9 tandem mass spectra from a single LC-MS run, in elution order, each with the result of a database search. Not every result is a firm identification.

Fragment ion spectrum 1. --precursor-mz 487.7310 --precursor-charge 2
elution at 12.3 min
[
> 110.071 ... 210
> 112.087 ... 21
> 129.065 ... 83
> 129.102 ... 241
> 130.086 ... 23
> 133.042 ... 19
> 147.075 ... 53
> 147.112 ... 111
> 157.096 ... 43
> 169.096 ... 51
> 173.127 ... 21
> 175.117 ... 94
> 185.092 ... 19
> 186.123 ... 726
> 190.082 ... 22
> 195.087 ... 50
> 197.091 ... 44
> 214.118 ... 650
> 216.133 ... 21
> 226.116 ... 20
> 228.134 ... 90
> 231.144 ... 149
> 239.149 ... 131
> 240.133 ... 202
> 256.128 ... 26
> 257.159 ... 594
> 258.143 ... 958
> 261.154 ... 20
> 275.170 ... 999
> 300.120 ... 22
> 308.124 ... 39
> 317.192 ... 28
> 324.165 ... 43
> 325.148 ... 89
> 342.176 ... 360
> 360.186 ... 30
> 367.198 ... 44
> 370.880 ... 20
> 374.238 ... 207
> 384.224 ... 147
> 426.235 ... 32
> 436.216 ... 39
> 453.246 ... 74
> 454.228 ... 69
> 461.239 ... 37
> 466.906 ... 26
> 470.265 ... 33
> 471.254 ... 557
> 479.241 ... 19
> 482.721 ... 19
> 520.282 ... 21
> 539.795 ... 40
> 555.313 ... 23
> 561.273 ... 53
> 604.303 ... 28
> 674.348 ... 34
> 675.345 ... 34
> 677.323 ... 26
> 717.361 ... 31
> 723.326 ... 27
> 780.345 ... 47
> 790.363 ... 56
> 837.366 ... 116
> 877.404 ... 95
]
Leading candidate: not identified
Observed mass: 973.447 Da

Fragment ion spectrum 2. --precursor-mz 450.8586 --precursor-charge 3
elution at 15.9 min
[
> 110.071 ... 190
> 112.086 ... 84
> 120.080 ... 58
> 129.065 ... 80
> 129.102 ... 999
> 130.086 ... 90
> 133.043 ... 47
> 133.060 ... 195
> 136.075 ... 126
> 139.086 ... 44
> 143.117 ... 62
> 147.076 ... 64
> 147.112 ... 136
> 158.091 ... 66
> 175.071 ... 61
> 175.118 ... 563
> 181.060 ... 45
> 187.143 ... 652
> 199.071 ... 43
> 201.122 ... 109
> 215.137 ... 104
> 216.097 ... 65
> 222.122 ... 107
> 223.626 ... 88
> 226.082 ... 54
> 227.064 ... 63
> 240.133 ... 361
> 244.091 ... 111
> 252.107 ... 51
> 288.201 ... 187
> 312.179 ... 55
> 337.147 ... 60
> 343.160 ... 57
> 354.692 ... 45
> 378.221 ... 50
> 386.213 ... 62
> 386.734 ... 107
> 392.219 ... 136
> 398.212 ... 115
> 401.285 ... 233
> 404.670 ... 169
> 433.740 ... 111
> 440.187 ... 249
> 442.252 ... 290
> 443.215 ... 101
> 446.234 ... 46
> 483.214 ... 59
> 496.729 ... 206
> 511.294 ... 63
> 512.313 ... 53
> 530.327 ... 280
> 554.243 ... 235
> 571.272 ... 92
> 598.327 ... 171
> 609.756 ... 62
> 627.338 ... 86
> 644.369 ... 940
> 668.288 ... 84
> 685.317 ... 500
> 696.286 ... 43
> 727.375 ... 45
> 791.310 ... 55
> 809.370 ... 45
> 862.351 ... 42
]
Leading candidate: DQDLASC(cam)DRDR - 0.95
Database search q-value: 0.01
Observed mass: 1349.554 Da
Matched peaks:
- 112.09: imm R-NH3
- 133.04: imm C(cam)
- 158.09: y1-NH3
- 175.12: y1
- 216.10: a2
- 223.63: y3++
- 226.08: b2-H2O
- 227.06: b2-NH3
- 244.09: b2
- 404.67: y6++
- 440.19: y7++
- 496.73: y8++
- 554.24: y9++
- 609.76: y10-NH3++
- 791.31: y6-NH3

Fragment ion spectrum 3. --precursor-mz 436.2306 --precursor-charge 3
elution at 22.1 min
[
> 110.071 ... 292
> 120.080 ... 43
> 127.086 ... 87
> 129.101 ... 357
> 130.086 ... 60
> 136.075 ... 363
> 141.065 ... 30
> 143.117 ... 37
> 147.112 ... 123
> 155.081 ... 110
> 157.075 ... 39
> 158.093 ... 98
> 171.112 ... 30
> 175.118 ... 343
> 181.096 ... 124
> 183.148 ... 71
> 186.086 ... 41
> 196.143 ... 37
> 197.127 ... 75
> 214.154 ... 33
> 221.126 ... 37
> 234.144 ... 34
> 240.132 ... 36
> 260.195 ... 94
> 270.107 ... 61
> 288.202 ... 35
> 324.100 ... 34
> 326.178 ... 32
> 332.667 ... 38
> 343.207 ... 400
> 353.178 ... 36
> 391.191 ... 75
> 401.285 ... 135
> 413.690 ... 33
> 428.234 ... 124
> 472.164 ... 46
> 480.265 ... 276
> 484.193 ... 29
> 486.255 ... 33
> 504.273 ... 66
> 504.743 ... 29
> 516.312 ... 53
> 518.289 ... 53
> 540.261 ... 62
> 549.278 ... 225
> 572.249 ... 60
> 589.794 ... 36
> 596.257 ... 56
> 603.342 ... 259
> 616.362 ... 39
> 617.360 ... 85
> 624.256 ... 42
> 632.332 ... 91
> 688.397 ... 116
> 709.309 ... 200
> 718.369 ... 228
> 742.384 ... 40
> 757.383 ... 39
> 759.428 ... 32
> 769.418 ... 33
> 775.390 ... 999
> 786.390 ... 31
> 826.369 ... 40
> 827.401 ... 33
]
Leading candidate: unknown
Observed mass: 1305.670 Da

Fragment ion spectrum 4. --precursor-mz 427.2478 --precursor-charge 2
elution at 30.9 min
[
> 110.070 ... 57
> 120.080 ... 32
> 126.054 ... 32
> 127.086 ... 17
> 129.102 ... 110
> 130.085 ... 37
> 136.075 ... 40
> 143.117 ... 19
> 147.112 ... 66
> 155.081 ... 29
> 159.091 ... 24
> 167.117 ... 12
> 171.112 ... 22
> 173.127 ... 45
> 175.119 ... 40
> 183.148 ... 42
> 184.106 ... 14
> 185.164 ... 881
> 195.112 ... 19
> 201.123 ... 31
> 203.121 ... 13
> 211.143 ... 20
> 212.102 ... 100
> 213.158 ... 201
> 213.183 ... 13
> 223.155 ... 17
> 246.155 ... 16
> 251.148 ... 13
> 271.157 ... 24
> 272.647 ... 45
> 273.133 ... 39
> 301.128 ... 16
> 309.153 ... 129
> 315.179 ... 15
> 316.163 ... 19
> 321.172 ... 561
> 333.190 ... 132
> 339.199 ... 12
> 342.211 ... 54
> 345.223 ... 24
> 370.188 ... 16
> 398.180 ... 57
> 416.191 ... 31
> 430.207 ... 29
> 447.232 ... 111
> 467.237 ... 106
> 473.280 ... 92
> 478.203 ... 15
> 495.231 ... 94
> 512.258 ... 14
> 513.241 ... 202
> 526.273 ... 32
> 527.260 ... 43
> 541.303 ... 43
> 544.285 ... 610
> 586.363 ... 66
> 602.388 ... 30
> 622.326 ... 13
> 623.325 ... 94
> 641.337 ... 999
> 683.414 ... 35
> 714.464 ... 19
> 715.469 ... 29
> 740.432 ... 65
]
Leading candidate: none found
Observed mass: 852.481 Da

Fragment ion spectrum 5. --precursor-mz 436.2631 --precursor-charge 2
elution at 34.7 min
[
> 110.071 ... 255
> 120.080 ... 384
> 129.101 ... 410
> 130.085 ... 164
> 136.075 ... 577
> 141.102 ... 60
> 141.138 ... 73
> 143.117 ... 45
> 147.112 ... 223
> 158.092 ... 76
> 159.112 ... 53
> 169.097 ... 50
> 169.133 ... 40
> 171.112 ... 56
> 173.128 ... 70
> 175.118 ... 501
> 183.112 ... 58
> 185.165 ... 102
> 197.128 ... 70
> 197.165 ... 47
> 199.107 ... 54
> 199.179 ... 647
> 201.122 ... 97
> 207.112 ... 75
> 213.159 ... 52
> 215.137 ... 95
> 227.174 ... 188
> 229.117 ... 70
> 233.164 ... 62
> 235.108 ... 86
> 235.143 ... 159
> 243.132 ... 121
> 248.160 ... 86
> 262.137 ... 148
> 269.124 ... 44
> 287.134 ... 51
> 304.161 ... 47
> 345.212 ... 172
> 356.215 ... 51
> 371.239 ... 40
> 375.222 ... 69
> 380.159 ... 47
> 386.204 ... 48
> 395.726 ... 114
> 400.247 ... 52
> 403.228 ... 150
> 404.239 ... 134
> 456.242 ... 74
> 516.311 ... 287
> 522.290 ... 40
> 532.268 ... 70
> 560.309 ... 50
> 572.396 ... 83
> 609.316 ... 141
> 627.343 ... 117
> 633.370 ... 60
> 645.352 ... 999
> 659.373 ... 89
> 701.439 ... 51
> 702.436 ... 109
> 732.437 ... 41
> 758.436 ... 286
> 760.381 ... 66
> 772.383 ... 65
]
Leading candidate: unidentified
Observed mass: 870.512 Da

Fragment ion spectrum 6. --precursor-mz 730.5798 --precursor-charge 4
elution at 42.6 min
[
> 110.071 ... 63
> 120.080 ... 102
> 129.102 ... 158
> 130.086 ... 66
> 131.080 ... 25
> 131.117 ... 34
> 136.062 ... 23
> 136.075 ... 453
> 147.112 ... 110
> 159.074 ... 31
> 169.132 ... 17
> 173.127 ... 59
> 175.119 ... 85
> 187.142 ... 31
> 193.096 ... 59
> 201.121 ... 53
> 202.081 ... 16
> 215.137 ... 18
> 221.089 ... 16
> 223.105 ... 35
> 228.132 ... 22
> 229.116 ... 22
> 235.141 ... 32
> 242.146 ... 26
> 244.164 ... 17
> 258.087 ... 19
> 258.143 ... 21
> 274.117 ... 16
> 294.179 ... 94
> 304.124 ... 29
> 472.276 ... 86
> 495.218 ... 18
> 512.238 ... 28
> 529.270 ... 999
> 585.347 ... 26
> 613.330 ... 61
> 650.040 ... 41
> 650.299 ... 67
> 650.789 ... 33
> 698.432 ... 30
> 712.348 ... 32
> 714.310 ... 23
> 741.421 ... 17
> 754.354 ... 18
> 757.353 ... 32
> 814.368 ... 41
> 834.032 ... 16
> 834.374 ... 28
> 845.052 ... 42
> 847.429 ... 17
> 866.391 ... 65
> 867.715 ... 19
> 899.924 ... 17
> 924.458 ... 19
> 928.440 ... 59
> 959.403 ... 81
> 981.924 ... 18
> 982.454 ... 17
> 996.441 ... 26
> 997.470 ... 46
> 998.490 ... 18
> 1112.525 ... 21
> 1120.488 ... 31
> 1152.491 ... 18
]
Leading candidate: no peptide assigned
Observed mass: 2918.290 Da

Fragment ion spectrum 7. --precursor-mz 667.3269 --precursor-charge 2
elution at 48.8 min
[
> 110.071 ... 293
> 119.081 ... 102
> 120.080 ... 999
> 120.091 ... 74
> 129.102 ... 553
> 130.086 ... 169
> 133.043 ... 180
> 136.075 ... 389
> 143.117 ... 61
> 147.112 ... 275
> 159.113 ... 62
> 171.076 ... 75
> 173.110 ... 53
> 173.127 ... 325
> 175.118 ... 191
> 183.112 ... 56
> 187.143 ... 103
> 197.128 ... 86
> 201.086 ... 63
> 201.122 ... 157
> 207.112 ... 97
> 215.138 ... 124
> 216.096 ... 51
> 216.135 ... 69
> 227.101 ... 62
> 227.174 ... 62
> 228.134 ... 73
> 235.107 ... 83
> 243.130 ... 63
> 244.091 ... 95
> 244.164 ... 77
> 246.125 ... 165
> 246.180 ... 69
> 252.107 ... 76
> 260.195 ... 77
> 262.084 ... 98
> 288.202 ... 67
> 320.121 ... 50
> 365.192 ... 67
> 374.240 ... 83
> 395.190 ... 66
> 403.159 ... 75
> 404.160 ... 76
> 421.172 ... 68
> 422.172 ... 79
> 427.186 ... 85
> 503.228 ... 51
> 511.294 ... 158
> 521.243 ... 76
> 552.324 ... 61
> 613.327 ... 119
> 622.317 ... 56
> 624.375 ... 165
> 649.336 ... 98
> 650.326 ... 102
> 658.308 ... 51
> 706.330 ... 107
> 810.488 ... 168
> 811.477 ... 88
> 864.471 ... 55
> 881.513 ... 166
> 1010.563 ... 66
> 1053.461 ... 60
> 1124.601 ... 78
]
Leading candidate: no confident match
Observed mass: 1332.639 Da

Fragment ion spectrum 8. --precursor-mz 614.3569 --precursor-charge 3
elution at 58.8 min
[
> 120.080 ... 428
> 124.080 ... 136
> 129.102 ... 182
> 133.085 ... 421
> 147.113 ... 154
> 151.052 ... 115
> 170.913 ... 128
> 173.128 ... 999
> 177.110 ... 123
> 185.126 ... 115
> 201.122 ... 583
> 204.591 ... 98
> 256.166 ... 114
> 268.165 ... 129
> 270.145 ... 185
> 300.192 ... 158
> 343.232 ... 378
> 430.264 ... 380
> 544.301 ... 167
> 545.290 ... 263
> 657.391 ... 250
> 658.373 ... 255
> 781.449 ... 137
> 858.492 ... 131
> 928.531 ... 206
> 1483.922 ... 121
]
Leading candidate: unknown
Observed mass: 1840.049 Da

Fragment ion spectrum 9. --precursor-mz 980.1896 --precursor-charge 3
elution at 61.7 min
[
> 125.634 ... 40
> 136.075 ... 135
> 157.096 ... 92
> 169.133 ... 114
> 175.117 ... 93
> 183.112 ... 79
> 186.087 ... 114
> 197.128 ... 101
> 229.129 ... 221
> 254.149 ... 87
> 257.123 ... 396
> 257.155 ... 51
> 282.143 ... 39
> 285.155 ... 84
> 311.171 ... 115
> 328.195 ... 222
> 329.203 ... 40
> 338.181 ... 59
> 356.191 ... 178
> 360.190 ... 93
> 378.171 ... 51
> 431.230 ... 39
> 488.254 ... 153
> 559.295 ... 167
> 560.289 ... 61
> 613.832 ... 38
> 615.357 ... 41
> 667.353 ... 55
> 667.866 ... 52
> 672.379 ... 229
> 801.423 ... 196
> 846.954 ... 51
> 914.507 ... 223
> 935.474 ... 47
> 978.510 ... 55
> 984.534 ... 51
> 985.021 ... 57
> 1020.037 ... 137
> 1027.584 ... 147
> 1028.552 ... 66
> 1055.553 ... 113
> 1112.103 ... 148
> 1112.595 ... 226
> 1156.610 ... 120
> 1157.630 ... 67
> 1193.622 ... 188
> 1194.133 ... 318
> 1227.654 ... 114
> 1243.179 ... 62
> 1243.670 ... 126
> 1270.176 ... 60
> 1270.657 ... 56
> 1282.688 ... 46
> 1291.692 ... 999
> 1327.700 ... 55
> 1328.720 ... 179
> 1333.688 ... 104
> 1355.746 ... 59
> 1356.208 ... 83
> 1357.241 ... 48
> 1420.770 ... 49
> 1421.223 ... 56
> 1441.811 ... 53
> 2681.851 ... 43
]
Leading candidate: none found
Observed mass: 2937.547 Da

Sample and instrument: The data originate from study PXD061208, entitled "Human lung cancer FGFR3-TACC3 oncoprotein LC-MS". The biological source of the sample is Homo sapiens. Sample conditions: strain: A549; material: cell lysate immunoprecipitate; genotype: FGFR3 overexpression; extract: anti-FLAG immunoprecipitation. The peptides come from proteins digested with trypsin. Instrument = Orbitrap Exploris 480; fragmentation = HCD.